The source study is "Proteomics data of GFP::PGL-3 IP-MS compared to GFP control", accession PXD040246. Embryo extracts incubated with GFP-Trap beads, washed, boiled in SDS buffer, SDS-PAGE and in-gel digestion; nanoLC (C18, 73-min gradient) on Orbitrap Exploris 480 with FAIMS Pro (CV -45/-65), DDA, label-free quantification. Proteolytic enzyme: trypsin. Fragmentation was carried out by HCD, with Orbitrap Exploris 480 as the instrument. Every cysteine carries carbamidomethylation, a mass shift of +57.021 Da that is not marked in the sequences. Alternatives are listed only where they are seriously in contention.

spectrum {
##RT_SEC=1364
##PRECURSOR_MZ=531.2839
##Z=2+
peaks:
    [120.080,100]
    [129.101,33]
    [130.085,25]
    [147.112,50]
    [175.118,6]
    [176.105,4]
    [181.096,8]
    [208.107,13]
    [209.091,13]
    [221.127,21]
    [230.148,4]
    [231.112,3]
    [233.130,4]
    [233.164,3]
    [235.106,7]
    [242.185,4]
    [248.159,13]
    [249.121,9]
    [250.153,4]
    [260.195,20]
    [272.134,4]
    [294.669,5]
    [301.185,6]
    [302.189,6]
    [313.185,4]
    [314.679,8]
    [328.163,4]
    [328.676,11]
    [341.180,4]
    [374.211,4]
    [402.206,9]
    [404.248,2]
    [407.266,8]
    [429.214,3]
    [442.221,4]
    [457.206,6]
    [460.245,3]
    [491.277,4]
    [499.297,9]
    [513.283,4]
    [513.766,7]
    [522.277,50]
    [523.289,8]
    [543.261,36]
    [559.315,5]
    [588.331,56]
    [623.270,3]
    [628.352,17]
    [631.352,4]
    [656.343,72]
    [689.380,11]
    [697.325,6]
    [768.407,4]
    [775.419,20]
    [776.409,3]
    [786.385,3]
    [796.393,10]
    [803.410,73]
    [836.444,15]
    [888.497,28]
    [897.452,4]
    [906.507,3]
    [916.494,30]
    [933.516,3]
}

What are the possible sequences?
  QPFTPSGVTK - 99%

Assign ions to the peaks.
120.080: Imm-F
129.101: y1-H2O
130.085: y1-NH3
147.112: y1
208.107: b2-H2O
209.091: b2-NH3
221.127: internal FT-CO
230.148: y2-H2O
231.112: internal FT-H2O
248.159: y2
249.121: internal FT
294.669: y6 2+
341.180: internal PSGV
404.248: y4
457.206: b4-NH3
491.277: y5
522.277: p-H2O 2+
588.331: y6
689.380: y7
697.325: b7-H2O
796.393: b8-H2O
836.444: y8